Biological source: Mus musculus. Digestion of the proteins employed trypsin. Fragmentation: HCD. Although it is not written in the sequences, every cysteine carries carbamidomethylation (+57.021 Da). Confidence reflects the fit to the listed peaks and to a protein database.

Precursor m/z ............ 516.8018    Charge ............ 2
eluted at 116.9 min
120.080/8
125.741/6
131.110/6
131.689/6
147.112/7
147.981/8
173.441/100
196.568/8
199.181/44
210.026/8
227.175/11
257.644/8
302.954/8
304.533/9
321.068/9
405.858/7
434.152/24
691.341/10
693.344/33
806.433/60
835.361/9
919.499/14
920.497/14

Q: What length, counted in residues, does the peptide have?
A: The peptide has 8 residues.

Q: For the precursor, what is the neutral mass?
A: 1031.589 Da. Working: subtract the proton mass 1.00728 from the m/z, then multiply by 2.

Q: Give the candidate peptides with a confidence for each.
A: LLLCCLLK
Estimated confidence: very high
Other candidates: none

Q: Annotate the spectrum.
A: 147.112 y1, 693.344 y5, 806.433 y6, 919.499 y7, 227.175 b2, 199.181 a2, 321.068 internal CC, 434.152 internal LCC, 920.497 y7 M+1

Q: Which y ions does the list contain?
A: y1, y5, y6 and y7.

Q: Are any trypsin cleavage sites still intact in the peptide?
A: No, none.

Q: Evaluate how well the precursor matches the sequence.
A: theoretical_mz=516.8008; error=+1.8 ppm.